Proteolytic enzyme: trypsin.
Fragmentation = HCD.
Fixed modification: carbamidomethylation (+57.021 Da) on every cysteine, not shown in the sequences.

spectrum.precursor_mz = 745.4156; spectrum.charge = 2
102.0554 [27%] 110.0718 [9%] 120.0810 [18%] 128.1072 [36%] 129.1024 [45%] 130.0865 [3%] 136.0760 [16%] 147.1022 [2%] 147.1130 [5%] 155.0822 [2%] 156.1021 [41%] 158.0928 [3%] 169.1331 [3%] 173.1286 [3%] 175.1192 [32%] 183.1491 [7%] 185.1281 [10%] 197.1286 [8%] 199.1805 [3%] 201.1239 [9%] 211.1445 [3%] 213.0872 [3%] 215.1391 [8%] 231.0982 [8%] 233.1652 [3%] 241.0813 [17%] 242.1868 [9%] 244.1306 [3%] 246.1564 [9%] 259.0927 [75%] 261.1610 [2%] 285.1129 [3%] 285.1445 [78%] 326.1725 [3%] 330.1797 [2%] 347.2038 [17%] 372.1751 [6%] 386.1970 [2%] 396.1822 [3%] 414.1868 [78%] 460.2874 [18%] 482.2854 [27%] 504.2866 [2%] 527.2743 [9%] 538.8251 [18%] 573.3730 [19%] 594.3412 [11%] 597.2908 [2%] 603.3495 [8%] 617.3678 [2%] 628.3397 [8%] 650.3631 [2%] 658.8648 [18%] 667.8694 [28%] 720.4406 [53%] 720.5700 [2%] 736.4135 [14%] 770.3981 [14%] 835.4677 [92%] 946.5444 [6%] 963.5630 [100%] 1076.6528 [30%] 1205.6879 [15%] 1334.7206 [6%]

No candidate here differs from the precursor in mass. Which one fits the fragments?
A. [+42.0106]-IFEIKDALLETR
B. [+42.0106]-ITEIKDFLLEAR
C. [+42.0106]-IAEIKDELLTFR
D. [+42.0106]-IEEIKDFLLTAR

D, that is, [+42.0106]-IEEIKDFLLTAR. Matches (b and y ions) = 5 for A, 6 for B, 4 for C and 20 for D.

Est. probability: 0.99
Peak annotations: y1 (175.1192); y2 (246.1564); y3 (347.2038); y4 (460.2874); y5 (573.3730); y6 (720.4406); y7 (835.4677); y8 (963.5630); y8++ (482.2854); y9 (1076.6528); y9++ (538.8251); y10 (1205.6879); y10++ (603.3495); y11 (1334.7206); y11++ (667.8694); b1 (156.1021); b2 (285.1445); b3 (414.1868); b4 (527.2743); b6 (770.3981); y1-NH3 (158.0928); y3-NH3 (330.1797); y8-NH3 (946.5444); y10-H2O++ (594.3412); y11-H2O++ (658.8648); a1 (128.1072); a3 (386.1970); prec-H2O++ (736.4135); LT-H2O internal (197.1286); LT internal (215.1391); EE-CO internal (231.0982); FL-CO internal (233.1652); EE-H2O internal (241.0813); IK internal (242.1868); KD internal (244.1306); EE internal (259.0927); FL internal (261.1610); EEI internal (372.1751); imm. E (102.0554); imm. F (120.0810)